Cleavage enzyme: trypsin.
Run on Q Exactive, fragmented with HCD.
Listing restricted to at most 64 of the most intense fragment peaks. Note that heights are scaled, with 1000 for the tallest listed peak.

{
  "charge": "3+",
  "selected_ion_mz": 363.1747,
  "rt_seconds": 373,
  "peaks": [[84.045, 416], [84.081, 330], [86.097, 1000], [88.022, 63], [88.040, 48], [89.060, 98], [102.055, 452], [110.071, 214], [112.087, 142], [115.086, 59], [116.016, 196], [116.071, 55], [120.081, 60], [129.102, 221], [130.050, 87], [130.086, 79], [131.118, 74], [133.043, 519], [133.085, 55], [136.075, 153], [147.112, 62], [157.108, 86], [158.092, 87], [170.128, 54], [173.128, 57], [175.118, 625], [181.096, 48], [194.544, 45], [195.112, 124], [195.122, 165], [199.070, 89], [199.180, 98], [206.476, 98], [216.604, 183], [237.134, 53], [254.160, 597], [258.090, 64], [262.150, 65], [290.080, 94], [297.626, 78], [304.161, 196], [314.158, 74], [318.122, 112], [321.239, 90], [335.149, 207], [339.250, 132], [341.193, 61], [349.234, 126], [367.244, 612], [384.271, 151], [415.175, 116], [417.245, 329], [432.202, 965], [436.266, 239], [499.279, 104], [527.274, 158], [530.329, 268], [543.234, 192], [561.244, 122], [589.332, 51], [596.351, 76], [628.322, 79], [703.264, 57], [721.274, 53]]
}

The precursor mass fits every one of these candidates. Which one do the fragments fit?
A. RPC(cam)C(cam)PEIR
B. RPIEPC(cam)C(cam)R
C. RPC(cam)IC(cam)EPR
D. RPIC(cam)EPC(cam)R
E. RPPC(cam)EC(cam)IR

D. b and y ion matches: 3 for A, 5 for B, 4 for C, 9 for D and 2 for E.

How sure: 99%
Fragment matches: 175.118 = y1; 335.149 = y2; 432.202 = y3; 216.604 = y3^2; 561.244 = y4; 721.274 = y5; 254.160 = b2; 367.244 = b3; 527.274 = b4; 157.108 = y1-18; 158.092 = y1-17; 318.122 = y2-17; 415.175 = y3-17; 543.234 = y4-18; 703.264 = y5-18; 237.134 = b2-17; 349.234 = b3-18; 339.250 = a3; 499.279 = a4; 258.090 = int. PC(cam); 290.080 = int. C(cam)E; 84.045 = imm. E-18; 86.097 = imm. L/I; 102.055 = imm. E; 112.087 = imm. R-17; 133.043 = imm. C(cam)